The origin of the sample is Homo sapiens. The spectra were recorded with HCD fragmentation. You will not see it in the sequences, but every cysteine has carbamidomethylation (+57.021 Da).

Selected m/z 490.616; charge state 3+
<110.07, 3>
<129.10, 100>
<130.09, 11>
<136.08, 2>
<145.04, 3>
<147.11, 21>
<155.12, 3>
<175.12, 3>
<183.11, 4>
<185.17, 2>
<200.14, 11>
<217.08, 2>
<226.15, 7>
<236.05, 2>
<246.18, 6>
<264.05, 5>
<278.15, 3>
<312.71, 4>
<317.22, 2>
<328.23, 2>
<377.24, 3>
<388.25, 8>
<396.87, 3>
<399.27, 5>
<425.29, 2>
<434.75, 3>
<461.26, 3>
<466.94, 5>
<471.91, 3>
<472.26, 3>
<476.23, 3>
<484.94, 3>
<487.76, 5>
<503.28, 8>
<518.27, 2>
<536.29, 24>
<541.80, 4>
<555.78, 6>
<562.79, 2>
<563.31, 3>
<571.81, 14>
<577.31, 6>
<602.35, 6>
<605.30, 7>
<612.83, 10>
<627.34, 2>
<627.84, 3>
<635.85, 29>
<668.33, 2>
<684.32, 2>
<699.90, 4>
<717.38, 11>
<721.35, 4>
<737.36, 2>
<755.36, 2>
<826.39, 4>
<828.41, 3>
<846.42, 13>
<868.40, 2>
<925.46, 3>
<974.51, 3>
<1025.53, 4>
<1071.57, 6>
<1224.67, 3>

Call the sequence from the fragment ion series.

Charge 3+ and m/z 490.616 put the neutral mass of the precursor at 1468.826 Da.

y series from the C-terminal end, starting value H2O + H+ (19.018):
y1 147.11: +128.09 = K
y2 246.18: +99.07 = V
y3 317.22: +71.04 = A
y4 388.25: +71.03 = A
y5 503.28: +115.03 = D
y6 602.35: +99.07 = V
y7 717.38: +115.03 = D
y8 846.42: +129.04 = E
y9 974.51: +128.09 = K
y10 1071.57: +97.06 = P
Intact peptide (MH+) less the final y ion: 398.26 = a gap that this step does not resolve

b series, N-terminal end first, starting from the mass of a proton (1.007):
b2 200.14: +199.13 = a gap that could be A + K
b3 328.23: +128.09 = K
b4 399.27: +71.04 = A

That gives [199.13 Da]KAPKEDVDAAVK; these steps do not settle the rest.

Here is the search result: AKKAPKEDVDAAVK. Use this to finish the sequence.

199.13: AK, 199.132 by calculation
The whole peptide comes to 1468.825 Da, against 1468.826 measured.

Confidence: high, 99%
Ions assigned: 147.11 = y1 | 246.18 = y2 | 317.22 = y3 | 388.25 = y4 | 503.28 = y5 | 602.35 = y6 | 717.38 = y7 | 846.42 = y8 | 974.51 = y9 | 487.76 = y9^2 | 1071.57 = y10 | 536.29 = y10^2 | 571.81 = y11^2 | 635.85 = y12^2 | 699.90 = y13^2 | 466.94 = y13^3 | 200.14 = b2 | 328.23 = b3 | 399.27 = b4 | 312.71 = b6^2 | 377.24 = b7^2 | 434.75 = b8^2 | 541.80 = b10^2 | 577.31 = b11^2 | 612.83 = b12^2 | 129.10 = y1-18 | 130.09 = y1-17 | 828.41 = y8-18 | 627.34 = y12-17^2 | 183.11 = b2-17 | 484.94 = prec-17^3 | 226.15 = internal PK | 425.29 = internal KKAP | 684.32 = internal PKEDVD